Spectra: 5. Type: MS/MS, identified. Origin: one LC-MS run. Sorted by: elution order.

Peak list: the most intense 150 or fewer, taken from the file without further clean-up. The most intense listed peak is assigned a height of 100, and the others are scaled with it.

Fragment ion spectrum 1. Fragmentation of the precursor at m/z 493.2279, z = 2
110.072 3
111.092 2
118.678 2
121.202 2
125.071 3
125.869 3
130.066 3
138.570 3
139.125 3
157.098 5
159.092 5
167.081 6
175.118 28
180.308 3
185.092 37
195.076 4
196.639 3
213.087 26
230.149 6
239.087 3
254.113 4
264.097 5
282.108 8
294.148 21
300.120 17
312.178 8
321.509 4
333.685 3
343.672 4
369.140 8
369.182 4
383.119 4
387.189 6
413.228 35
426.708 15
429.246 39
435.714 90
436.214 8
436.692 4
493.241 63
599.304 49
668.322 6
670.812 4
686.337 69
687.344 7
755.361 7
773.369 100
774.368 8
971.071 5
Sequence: DPSSWTHR
Chance of being right: 99%
Monoisotopic mass: 984.4413 Da
Error: -0.1 ppm
Taxon: Homo sapiens
Peak annotations: 110.072 = immonium H, 159.092 = immonium W, 175.118 = y1, 185.092 = a2, 195.076 = b2-H2O, 213.087 = b2, 282.108 = b3-H2O, 300.120 = b3, 312.178 = y2, 343.672 = y5^2, 369.140 = b4-H2O, 387.189 = y6^2, 413.228 = y3, 426.708 = y7-H2O^2, 435.714 = y7^2, 436.214 = y7^2 isotope, 599.304 = y4, 668.322 = y5-H2O, 686.337 = y5, 687.344 = y5 isotope, 755.361 = y6-H2O, 773.369 = y6, 774.368 = y6 isotope

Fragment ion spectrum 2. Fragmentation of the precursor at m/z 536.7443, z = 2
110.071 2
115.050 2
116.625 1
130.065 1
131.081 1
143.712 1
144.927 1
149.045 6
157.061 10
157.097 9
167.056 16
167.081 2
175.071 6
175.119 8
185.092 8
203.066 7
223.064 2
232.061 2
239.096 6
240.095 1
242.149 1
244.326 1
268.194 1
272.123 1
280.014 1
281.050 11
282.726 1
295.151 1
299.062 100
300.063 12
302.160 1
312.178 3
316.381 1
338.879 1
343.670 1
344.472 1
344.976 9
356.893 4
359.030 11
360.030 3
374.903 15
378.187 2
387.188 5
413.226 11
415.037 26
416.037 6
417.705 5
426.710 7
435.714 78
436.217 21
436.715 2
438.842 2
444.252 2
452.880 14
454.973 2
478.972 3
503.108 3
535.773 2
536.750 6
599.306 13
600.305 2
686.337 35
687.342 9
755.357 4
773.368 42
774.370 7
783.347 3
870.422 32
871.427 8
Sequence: SDPSSWTHR
Chance of being right: 99%
Monoisotopic mass: 1071.4734 Da
Error: +0.6 ppm
Taxon: Homo sapiens
Peak annotations: 110.071 = immonium H, 157.097 = internal PS-CO, 167.081 = internal PS-H2O, 175.071 = a2, 175.119 = y1, 185.092 = internal PS, 203.066 = b2, 272.123 = a3, 295.151 = y2-NH3, 312.178 = y2, 343.670 = y5^2, 378.187 = y6-H2O^2, 387.188 = y6^2, 413.226 = y3, 426.710 = y7-H2O^2, 435.714 = y7^2, 436.217 = y7^2 isotope, 436.715 = y7^2 2nd isotope, 599.306 = y4, 600.305 = y4 isotope, 686.337 = y5, 687.342 = y5 isotope, 755.357 = y6-H2O, 773.368 = y6, 774.370 = y6 isotope, 870.422 = y7, 871.427 = y7 isotope

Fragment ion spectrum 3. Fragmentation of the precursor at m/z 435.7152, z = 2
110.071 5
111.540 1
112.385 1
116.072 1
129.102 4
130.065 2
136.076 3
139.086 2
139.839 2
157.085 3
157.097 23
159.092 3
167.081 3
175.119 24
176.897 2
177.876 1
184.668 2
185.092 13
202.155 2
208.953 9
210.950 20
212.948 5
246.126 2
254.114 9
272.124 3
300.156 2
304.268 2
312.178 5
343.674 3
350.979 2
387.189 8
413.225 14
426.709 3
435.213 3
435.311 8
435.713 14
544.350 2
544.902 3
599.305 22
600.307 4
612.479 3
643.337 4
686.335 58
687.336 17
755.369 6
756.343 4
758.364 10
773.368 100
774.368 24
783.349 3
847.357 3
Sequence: PSSWTHR
Chance of being right: 99%
Monoisotopic mass: 869.4144 Da
Error: +1.7 ppm
Taxon: Homo sapiens
Peak annotations: 110.071 = immonium H, 157.097 = a2, 159.092 = immonium W, 167.081 = b2-H2O, 175.119 = y1, 185.092 = b2, 254.114 = b3-H2O, 272.124 = b3, 300.156 = y4^2, 312.178 = y2, 343.674 = y5^2, 387.189 = y6^2, 413.225 = y3, 426.709 = p-H2O^2, 435.713 = p^2, 599.305 = y4, 600.307 = y4 isotope, 686.335 = y5, 687.336 = y5 isotope, 756.343 = y6-NH3, 773.368 = y6, 774.368 = y6 isotope

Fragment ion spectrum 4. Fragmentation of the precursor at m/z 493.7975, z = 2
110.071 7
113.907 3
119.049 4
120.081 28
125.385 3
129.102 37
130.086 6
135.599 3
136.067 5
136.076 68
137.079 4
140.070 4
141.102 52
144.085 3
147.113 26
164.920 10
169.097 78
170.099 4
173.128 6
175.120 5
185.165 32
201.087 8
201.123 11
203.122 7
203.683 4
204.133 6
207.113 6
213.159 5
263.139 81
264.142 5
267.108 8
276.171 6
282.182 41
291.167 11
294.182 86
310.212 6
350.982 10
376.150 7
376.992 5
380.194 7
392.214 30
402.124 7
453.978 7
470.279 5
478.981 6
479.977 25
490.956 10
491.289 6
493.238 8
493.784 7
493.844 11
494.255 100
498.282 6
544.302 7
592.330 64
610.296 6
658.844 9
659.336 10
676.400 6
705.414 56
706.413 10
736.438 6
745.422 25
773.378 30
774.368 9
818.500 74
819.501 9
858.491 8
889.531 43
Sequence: PALLTVTSGK
Chance of being right: 99%
Monoisotopic mass: 985.5808 Da
Error: -0.4 ppm
Taxon: Homo sapiens
Peak annotations: 129.102 = y1-H2O, 130.086 = y1-NH3, 141.102 = a2, 147.113 = y1, 169.097 = b2, 170.099 = b2 isotope, 173.128 = internal TV-CO, 201.123 = internal TV, 204.133 = y2, 282.182 = b3, 291.167 = y3, 392.214 = y4, 592.330 = y6, 705.414 = y7, 706.413 = y7 isotope, 818.500 = y8, 819.501 = y8 isotope, 889.531 = y9

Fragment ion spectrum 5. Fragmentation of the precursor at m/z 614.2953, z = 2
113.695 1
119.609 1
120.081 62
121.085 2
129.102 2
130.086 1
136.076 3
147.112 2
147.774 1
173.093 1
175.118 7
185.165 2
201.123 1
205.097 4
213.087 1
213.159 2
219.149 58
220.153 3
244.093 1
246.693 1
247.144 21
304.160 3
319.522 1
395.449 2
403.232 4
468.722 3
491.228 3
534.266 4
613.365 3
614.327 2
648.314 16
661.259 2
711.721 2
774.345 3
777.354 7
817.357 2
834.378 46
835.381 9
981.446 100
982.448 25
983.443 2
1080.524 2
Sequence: FVFGENMVER
Chance of being right: 99%
Monoisotopic mass: 1226.5754 Da
Error: +0.5 ppm
Taxon: Homo sapiens
Peak annotations: 120.081 = immonium F, 121.085 = immonium F isotope, 175.118 = y1, 205.097 = internal FG, 219.149 = a2, 220.153 = a2 isotope, 244.093 = internal EN, 247.144 = b2, 304.160 = y2, 403.232 = y3, 491.228 = y8^2, 534.266 = y4, 648.314 = y5, 777.354 = y6, 817.357 = y7-NH3, 834.378 = y7, 835.381 = y7 isotope, 981.446 = y8, 982.448 = y8 isotope, 983.443 = y8 2nd isotope, 1080.524 = y9

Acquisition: The specimen is from Homo sapiens. For these spectra the fragmentation method was HCD.